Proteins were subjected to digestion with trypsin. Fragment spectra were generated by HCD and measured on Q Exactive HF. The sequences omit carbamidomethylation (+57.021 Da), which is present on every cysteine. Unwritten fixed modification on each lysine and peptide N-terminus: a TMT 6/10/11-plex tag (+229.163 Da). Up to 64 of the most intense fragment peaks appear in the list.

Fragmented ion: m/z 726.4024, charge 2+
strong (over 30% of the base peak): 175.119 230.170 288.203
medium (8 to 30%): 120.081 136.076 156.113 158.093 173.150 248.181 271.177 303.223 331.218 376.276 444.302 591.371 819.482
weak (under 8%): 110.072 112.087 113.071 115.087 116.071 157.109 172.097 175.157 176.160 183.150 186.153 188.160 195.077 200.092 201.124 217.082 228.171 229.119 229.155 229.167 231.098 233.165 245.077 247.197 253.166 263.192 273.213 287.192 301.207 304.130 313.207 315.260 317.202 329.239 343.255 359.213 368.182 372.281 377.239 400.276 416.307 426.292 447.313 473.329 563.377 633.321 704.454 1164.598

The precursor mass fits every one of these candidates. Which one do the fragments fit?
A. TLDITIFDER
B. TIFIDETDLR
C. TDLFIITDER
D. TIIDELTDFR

Option B.

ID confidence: secure, 99%
Identified fragments: immonium R-NH3 = 112.087; immonium F = 120.081; y(1)-H2O = 157.109; y(1)-NH3 = 158.093; y(1) = 175.119; int. ID-CO = 201.124; int. TD = 217.082; int. ID = 229.119; cleaved tag = 230.170; int. ET = 231.098; int. DE = 245.077; y(2)-NH3 = 271.177; y(2) = 288.203; a(1) = 303.223; b(1) = 331.218; a(2) = 416.307; b(2)-H2O = 426.292; b(2) = 444.302; a(3) = 563.377; b(3) = 591.371; y(5) = 633.321; b(4) = 704.454; b(5) = 819.482; b(8) = 1164.598